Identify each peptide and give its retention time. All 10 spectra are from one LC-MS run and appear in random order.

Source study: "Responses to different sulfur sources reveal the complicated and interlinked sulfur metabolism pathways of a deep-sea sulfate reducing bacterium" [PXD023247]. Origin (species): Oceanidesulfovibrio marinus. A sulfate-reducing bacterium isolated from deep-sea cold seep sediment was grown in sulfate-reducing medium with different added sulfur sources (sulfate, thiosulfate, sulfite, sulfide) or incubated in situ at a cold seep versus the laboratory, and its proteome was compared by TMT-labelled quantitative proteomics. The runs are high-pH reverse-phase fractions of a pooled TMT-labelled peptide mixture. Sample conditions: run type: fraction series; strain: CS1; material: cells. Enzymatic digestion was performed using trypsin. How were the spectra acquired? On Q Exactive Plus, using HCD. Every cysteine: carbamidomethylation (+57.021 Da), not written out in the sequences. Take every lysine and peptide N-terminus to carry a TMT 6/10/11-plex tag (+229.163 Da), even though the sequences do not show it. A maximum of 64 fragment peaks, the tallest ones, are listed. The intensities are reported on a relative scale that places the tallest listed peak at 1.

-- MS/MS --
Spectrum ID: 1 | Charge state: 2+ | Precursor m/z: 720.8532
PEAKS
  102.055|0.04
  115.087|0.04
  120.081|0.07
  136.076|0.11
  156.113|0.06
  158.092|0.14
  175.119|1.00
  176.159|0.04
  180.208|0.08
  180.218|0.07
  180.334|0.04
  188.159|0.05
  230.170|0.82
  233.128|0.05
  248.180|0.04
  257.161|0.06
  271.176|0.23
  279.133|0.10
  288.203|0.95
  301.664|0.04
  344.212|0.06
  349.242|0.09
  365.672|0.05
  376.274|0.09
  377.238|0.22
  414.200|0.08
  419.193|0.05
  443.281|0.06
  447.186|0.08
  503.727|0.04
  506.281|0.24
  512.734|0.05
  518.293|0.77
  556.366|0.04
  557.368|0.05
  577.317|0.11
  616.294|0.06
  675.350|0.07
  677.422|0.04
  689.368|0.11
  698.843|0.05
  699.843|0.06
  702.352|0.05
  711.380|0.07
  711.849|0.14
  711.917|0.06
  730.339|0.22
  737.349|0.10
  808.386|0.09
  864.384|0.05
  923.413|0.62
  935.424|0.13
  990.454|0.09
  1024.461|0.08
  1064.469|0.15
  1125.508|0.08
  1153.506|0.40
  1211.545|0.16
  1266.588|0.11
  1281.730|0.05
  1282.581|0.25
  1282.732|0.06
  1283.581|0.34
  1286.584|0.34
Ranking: {"FEACADTELR": "very strong, 99%"}
Matched peaks: 102.06 (imm(E)); 120.08 (imm(F)); 158.09 (y1-NH3+); 175.12 (y1+); 230.17 (tag ion); 271.18 (y2-NH3+); 288.20 (y2+); 349.24 (a1+); 377.24 (b1+); 506.28 (b2+); 518.29 (y4+); 577.32 (b3+); 616.29 (y5-NH3+); 711.85 (precursor-H2O++); 737.35 (b4+); 808.39 (b5+); 864.38 (y7+); 923.41 (b6+); 935.42 (y8+); 1024.46 (b7+); 1064.47 (y9+); 1125.51 (a8+); 1153.51 (b8+); 1266.59 (b9+)
RT (min): 27.3

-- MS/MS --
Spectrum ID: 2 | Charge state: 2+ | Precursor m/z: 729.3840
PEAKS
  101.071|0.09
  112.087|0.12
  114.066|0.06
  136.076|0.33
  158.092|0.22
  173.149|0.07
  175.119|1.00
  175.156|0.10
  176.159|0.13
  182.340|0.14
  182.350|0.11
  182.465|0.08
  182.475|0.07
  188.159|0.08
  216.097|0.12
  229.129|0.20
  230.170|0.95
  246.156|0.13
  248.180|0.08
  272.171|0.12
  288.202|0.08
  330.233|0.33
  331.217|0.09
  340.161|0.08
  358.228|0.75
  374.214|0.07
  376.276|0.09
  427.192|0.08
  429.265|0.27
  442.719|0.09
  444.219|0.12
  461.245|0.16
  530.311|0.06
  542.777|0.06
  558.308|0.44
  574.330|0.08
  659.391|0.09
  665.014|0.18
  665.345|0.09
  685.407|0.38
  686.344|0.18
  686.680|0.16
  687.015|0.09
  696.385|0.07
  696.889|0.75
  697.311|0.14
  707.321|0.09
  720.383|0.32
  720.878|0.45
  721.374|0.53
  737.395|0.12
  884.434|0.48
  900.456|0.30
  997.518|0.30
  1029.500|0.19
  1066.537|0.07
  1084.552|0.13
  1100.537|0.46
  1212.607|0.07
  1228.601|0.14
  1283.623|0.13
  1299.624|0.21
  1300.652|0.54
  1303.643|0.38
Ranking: {"QAEYYISQAR": "very strong, 99%"}
Matched peaks: 101.07 (imm(Q)); 112.09 (imm(R-NH3)); 136.08 (imm(Y)); 158.09 (y1-NH3+); 175.12 (y1+); 216.10 (int(SQ)); 229.13 (y2-NH3+); 230.17 (tag ion); 246.16 (y2+); 330.23 (a1+); 358.23 (b1+); 374.21 (y3+); 429.27 (b2+); 444.22 (y4-NH3+); 461.25 (y4+); 530.31 (a3+); 558.31 (b3+); 574.33 (y5+); 720.38 (precursor-H2O++); 720.88 (precursor-H2O++ isotope); 721.37 (b4+); 737.40 (y6+); 884.43 (b5+); 900.46 (y7+); 997.52 (b6+); 1029.50 (y8+); 1066.54 (b7-H2O+); 1084.55 (b7+); 1100.54 (y9+); 1212.61 (b8+)
RT (min): 22.7

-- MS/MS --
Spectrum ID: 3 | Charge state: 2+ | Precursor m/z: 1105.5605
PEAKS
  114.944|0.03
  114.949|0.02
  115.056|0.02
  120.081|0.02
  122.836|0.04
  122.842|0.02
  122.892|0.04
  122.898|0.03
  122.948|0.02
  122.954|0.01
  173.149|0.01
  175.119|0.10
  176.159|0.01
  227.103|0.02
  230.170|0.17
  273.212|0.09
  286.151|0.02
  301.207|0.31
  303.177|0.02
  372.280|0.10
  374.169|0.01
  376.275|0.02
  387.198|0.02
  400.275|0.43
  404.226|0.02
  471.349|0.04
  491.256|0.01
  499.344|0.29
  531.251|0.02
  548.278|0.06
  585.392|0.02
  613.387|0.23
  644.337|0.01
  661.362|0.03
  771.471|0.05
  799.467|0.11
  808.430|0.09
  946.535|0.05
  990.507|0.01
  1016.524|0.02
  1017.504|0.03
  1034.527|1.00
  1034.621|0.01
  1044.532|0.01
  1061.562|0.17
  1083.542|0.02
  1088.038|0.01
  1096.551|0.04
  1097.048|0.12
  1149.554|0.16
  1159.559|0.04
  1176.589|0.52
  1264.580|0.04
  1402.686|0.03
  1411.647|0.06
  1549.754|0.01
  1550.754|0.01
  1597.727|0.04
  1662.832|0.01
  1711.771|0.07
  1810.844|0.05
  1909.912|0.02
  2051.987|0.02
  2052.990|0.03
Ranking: {"AVVNWFDDPEFLGSTQR": "very strong, 99%"}
Matched peaks: 120.08 (imm(F)); 175.12 (y1+); 227.10 (int(PE)); 230.17 (tag ion); 273.21 (a1+); 286.15 (y2-NH3+); 301.21 (b1+); 303.18 (y2+); 372.28 (a2+); 374.17 (int(PEF)); 387.20 (y3-NH3+); 400.28 (b2+); 404.23 (y3+); 471.35 (a3+); 491.26 (y4+); 499.34 (b3+); 531.25 (y5-NH3+); 548.28 (y5+); 585.39 (a4+); 613.39 (b4+); 644.34 (y6-NH3+); 661.36 (y6+); 771.47 (a5+); 799.47 (b5+); 808.43 (y7+); 946.54 (b6+); 1016.52 (y9-H2O+); 1017.50 (y9-NH3+); 1034.53 (y9+); 1044.53 (b7-NH3+); 1061.56 (b7+); 1096.55 (precursor-H2O++); 1097.05 (precursor-NH3++); 1149.55 (y10+); 1159.56 (b8-NH3+); 1176.59 (b8+); 1264.58 (y11+); 1402.69 (b10+); 1411.65 (y12+); 1549.75 (b11+); 1550.75 (b11+ isotope); 1597.73 (y13+); 1662.83 (b12+); 1711.77 (y14+); 1810.84 (y15+); 1909.91 (y16+)
RT (min): 53.7

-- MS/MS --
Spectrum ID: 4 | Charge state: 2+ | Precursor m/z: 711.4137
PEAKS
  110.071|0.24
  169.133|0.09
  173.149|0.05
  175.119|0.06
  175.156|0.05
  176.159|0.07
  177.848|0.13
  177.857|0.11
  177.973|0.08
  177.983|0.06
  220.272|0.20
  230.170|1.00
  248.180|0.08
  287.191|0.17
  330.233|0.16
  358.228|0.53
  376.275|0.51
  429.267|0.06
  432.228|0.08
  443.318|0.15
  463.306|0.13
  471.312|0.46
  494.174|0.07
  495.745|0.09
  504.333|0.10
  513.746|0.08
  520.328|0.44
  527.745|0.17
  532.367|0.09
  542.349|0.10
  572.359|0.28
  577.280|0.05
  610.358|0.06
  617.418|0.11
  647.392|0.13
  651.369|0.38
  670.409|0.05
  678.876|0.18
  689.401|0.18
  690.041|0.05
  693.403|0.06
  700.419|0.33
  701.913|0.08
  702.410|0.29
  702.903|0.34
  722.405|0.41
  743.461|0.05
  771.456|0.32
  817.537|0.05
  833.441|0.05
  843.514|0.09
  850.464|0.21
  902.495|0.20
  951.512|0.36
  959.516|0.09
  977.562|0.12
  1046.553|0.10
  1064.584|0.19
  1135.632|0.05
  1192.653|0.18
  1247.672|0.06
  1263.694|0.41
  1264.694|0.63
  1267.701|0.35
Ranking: {"GALTQAMGSK": "very strong, 99%"}
Matched peaks: 230.17 (tag ion); 287.19 (b1+); 330.23 (a2+); 358.23 (b2+); 376.28 (y1+); 443.32 (a3+); 463.31 (y2+); 471.31 (b3+); 520.33 (y3+); 572.36 (b4+); 651.37 (y4+); 700.42 (b5+); 702.41 (precursor-H2O++); 702.90 (precursor-NH3++); 722.41 (y5+); 743.46 (a6+); 771.46 (b6+); 833.44 (y6-NH3+); 850.46 (y6+); 902.50 (b7+); 951.51 (y7+); 959.52 (b8+); 1046.55 (b9+); 1135.63 (y9+)
RT (min): 27.8

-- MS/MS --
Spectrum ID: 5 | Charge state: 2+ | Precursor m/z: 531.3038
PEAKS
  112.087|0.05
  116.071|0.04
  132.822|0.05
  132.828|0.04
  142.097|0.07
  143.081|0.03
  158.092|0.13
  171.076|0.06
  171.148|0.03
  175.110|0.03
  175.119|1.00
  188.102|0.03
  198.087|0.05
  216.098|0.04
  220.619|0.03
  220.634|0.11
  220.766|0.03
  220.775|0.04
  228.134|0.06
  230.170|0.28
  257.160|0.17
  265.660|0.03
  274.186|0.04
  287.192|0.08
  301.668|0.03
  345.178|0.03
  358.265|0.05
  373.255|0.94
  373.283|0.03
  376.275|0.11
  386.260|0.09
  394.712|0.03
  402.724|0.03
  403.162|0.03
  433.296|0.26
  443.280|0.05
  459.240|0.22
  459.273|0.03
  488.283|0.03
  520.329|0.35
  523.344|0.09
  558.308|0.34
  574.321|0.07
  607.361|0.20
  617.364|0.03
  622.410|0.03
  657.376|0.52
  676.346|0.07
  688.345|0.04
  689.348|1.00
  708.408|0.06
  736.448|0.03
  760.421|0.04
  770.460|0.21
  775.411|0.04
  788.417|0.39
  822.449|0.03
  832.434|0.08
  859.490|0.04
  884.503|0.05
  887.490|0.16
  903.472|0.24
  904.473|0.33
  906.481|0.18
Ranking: {"GVGMDVVR": "very strong, 99%"}
Matched peaks: 112.09 (imm(R-NH3)); 158.09 (y1-NH3+); 175.12 (y1+); 230.17 (tag ion); 257.16 (y2-NH3+); 274.19 (y2+); 287.19 (b1+); 358.27 (a2+); 373.26 (y3+); 386.26 (b2+); 403.16 (int(VGMD)); 443.28 (b3+); 488.28 (y4+); 574.32 (b4+); 676.35 (y6+); 689.35 (b5+); 760.42 (a6+); 775.41 (y7+); 788.42 (b6+); 859.49 (a7+); 887.49 (b7+)
RT (min): 24.4

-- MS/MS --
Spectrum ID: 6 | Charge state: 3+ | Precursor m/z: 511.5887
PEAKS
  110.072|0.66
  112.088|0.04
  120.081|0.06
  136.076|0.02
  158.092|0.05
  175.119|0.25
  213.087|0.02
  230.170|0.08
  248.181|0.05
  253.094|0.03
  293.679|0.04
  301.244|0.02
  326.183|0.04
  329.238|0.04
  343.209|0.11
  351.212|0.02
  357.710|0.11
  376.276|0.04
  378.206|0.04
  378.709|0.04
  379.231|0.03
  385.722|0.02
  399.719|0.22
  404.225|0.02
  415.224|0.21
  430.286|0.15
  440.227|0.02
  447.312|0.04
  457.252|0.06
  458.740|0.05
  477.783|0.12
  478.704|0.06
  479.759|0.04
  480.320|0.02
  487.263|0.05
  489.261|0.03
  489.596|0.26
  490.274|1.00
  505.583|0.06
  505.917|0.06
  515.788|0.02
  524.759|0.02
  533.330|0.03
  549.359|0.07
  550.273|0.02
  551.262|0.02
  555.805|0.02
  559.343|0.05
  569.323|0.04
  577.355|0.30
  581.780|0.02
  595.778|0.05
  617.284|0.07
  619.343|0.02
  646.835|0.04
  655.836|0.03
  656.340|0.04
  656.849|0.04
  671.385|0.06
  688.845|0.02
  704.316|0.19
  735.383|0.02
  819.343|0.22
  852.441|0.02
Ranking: {"VTFHDSCNPAR": "very strong, 99%"}
Matched peaks: 110.07 (imm(H)); 112.09 (imm(R-NH3)); 120.08 (imm(F)); 158.09 (y1-NH3+); 175.12 (y1+); 230.17 (tag ion); 253.09 (int(HD)); 301.24 (a1+); 326.18 (y3-NH3+); 329.24 (b1+); 343.21 (y3+); 357.71 (b4++); 415.22 (b5++); 430.29 (b2+); 440.23 (y4-NH3+); 457.25 (y4+); 458.74 (b6++); 478.70 (y8++); 505.58 (precursor-H2O+++); 505.92 (precursor-NH3+++); 549.36 (a3+); 559.34 (b3-H2O+); 577.36 (b3+); 595.78 (b8++); 617.28 (y5+); 704.32 (y6+); 819.34 (y7+)
RT (min): 15.7

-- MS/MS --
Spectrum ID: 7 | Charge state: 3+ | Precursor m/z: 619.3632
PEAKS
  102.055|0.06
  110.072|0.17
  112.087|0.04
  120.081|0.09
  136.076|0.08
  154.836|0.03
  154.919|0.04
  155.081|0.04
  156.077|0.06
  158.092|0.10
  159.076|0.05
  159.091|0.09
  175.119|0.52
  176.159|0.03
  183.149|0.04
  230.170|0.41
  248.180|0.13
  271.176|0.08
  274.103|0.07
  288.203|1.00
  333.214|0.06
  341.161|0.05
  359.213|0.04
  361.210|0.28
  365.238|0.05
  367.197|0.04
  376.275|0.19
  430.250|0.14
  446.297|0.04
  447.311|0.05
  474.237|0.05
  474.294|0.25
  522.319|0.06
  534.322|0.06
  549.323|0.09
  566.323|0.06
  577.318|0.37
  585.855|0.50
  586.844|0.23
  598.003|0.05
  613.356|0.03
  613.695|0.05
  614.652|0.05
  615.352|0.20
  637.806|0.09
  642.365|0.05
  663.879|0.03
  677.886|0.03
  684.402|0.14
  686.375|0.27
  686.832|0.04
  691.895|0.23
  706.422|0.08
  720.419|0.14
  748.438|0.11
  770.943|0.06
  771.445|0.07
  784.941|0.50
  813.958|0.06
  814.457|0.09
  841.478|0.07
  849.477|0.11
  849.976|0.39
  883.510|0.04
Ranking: {"MLPDKEGPIELR": "very strong, 99%"}
Matched peaks: 102.06 (imm(E)); 112.09 (imm(R-NH3)); 155.08 (int(GP)); 158.09 (y1-NH3+); 175.12 (y1+); 230.17 (tag ion); 271.18 (y2-NH3+); 288.20 (y2+); 333.21 (a1+); 361.21 (b1+); 446.30 (a2+); 474.29 (b2+); 522.32 (b5++); 585.86 (y8++); 586.84 (b6++); 613.36 (precursor-H2O+++); 613.70 (precursor-H2O+++ isotope); 615.35 (b7++); 663.88 (b8++); 684.40 (y6+); 686.38 (b4+); 691.90 (y10++); 720.42 (b9++); 748.44 (y11++); 784.94 (b10++); 841.48 (b11++)
RT (min): 37.5

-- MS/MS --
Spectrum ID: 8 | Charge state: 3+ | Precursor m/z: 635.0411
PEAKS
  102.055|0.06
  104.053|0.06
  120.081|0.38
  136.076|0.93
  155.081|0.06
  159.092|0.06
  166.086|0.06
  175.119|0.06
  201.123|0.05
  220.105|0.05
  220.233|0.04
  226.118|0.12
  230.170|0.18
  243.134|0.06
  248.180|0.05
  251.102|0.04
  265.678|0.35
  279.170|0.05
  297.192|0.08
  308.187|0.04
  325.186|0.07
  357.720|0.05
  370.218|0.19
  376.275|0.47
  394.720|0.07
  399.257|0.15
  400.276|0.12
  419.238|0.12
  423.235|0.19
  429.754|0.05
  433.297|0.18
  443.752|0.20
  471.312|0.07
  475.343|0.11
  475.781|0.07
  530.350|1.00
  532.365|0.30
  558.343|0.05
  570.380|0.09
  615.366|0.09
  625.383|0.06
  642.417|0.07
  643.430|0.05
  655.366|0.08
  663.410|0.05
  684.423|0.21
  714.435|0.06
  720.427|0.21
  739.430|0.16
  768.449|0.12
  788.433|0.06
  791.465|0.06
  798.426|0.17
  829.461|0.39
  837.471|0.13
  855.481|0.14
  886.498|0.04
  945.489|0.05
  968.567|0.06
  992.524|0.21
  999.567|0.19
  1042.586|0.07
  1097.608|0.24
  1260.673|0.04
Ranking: {"VYYLSLEYLPGK": "very strong, 98%"}
Matched peaks: 102.06 (imm(E)); 136.08 (imm(Y)); 155.08 (int(PG)); 201.12 (int(LS)); 230.17 (tag ion); 243.13 (int(LE)); 265.68 (y3++); 376.28 (y1+); 433.30 (y2+); 530.35 (y3+); 643.43 (y4+); 655.37 (b3+); 768.45 (b4+); 837.47 (b5-H2O+); 855.48 (b5+); 968.57 (b6+); 1097.61 (b7+); 1260.67 (b8+)
RT (min): 54.1

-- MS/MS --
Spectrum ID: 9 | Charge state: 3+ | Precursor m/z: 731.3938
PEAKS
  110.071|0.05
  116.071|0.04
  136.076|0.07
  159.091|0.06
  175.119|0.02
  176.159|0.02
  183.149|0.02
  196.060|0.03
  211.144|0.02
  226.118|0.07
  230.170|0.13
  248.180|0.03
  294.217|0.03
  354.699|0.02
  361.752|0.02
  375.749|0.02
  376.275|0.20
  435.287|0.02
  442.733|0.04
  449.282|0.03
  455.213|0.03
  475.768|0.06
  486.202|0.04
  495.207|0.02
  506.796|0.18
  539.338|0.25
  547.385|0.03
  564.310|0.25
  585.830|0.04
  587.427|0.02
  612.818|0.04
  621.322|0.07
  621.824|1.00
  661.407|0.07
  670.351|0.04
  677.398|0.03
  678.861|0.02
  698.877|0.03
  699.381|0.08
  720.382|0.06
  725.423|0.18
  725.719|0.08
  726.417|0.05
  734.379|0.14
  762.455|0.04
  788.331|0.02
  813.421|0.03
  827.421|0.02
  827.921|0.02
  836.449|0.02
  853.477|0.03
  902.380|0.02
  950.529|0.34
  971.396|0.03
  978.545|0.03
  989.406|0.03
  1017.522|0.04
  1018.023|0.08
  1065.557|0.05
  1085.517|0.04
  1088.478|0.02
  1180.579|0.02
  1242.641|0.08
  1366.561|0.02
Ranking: {"KYFDDDPQWYK": "very strong, 99%"}
Matched peaks: 136.08 (imm(Y)); 159.09 (imm(W)); 226.12 (int(PQ)); 230.17 (tag ion); 294.22 (b1++); 354.70 (y3-NH3++); 375.75 (b2++); 376.28 (y1+); 449.28 (b3++); 475.77 (y5++); 506.80 (b4++); 539.34 (y2+); 564.31 (b5++); 587.43 (b1+); 612.82 (b6-H2O++); 621.82 (b6++); 670.35 (b7++); 725.42 (y3+); 725.72 (precursor-NH3+++); 734.38 (b8++); 827.42 (b9++); 827.92 (b9++ isotope); 836.45 (y4-NH3+); 853.48 (y4+); 950.53 (y5+); 1065.56 (y6+); 1180.58 (y7+); 1242.64 (b6+)
RT (min): 37.4

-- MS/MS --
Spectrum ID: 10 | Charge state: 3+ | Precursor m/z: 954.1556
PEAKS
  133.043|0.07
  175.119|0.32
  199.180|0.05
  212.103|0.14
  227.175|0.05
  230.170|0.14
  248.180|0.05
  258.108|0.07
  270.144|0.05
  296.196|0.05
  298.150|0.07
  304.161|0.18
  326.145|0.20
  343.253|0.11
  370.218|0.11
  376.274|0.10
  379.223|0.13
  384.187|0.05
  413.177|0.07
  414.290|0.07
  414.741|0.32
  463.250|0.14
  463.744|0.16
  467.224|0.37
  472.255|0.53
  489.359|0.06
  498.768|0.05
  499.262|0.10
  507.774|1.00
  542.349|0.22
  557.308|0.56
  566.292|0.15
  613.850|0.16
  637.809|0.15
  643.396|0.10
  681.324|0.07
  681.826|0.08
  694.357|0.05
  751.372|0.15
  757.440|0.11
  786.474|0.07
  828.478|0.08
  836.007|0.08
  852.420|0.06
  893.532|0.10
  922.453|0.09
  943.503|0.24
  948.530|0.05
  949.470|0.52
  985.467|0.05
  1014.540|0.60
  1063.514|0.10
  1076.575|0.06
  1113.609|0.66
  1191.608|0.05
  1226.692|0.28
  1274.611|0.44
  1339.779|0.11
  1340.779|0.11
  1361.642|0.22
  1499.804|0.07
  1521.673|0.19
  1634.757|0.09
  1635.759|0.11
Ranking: {"IAQTNADAVILCSPNNPTGQVYER": "very strong, 99%"}
Matched peaks: 133.04 (imm(C(cam))); 175.12 (y1+); 199.18 (int(IL-CO)); 212.10 (int(PN)); 227.18 (int(IL)); 230.17 (tag ion); 258.11 (int(ADA)); 304.16 (y2+); 326.15 (int(PNN)); 343.25 (b1+); 384.19 (int(PTGQ)); 413.18 (int(SPNN)); 414.29 (b2+); 467.22 (y3+); 542.35 (b3+); 566.29 (y4+); 637.81 (y11++); 643.40 (b4+); 681.32 (y12++); 681.83 (y12++ isotope); 694.36 (y5+); 751.37 (y6+); 757.44 (b5+); 828.48 (b6+); 852.42 (y7+); 943.50 (b7+); 949.47 (y8+); 1014.54 (b8+); 1063.51 (y9+); 1113.61 (b9+); 1226.69 (b10+); 1274.61 (y11+); 1339.78 (b11+); 1340.78 (b11+ isotope); 1361.64 (y12+); 1499.80 (b12+); 1521.67 (y13+); 1634.76 (y14+); 1635.76 (y14+ isotope)
RT (min): 39.2